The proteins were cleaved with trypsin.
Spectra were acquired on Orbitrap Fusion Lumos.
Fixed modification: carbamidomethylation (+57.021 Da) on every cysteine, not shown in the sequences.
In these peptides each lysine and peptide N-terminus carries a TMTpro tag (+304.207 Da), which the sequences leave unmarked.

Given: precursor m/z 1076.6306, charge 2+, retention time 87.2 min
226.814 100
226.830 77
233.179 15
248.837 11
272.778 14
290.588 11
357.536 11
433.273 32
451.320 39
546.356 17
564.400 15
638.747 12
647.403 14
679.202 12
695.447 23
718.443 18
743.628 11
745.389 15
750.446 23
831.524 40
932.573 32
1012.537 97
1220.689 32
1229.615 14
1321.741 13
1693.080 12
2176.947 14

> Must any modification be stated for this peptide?
Modifications to report: none.

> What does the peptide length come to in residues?
14 amino acid residues.

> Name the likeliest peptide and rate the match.
QITAITPEALDMLK (99%)

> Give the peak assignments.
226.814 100 ?
226.830 77 ?
233.179 15 ?
248.837 11 ?
272.778 14 ?
290.588 11 ?
357.536 11 ?
433.273 32 b_1+
451.320 39 y_1+
546.356 17 b_2+
564.400 15 y_2+
638.747 12 ?
647.403 14 b_3+
679.202 12 ?
695.447 23 y_3+
718.443 18 b_4+
743.628 11 ?
745.389 15 ?
750.446 23 ?
831.524 40 b_5+
932.573 32 b_6+
1012.537 97 ?
1220.689 32 y_8+
1229.615 14 ?
1321.741 13 y_9+
1693.080 12 ?
2176.947 14 ?

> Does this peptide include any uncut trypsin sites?
No, none.

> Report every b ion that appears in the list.
b1, b2, b3, b4, b5 and b6.